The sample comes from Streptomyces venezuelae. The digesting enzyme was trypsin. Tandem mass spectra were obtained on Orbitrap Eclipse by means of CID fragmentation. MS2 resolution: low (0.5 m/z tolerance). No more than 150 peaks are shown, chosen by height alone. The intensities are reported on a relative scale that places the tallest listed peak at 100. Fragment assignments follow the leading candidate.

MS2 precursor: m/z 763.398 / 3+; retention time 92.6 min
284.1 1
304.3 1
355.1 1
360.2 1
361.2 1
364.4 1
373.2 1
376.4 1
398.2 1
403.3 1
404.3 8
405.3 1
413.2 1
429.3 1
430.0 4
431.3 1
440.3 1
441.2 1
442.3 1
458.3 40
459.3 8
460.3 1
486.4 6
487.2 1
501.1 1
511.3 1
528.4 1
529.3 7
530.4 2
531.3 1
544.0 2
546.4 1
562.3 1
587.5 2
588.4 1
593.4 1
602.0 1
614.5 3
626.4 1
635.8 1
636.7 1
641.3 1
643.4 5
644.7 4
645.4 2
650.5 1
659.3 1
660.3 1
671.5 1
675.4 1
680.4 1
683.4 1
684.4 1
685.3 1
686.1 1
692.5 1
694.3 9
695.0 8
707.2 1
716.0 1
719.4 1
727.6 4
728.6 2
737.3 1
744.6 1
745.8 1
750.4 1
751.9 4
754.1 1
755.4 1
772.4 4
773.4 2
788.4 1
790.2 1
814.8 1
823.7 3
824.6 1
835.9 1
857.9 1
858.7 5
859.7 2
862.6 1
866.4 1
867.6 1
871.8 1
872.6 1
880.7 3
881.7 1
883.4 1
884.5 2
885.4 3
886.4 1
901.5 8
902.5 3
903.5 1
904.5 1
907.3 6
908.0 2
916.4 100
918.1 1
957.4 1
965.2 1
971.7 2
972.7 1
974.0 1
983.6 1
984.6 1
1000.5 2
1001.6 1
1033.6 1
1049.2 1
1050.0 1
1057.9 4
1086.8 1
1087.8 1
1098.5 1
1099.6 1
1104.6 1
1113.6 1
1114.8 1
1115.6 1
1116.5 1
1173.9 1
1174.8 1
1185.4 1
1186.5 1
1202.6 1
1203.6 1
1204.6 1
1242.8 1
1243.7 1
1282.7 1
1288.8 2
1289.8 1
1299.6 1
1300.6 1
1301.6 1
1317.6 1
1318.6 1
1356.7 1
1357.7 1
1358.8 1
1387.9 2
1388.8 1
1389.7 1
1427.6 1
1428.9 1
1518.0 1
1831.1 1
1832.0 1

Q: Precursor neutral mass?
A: Taking the proton mass 1.00728 off the m/z and then multiplying by 3 gives 2287.172 Da.

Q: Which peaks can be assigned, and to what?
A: 458.3 (y4), 529.3 (y5 +A), 643.4 (y6 +N), 772.4 (y7 +E), 901.5 (y8 +E), 404.3 (b1 +(tmtpro)-V), 614.5 (b3 +PL), 727.6 (b4 +L), 858.7 (b5 +M), 430.0 (b5++), 486.4 (b6++ +L), 544.0 (b7++ +D), 1288.8 (b9 +SD), 694.3 (b10++ +V), 823.7 (b12++ +EE), 880.7 (b13++ +N), 916.4 (b14++ +A), 1057.9 (b17++ +PGE), 884.5 (y8-NH3), 885.4 (y16-H2O++), 907.3 (b14-H2O++), 405.3 (b1 isotope), 459.3 (y4 isotope), 530.4 (y5 isotope), 728.6 (b4 isotope), 773.4 (y7 isotope), 859.7 (b5 isotope), 902.5 (y8 isotope), 1289.8 (b9 isotope)

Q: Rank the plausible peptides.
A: (tmtpro)-VPLLMLDSDVEENAPGER, very strong, 99%

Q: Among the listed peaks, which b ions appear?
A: b1, b3, b4, b5, b6, b7, b9, b10, b12, b13, b14 and b17.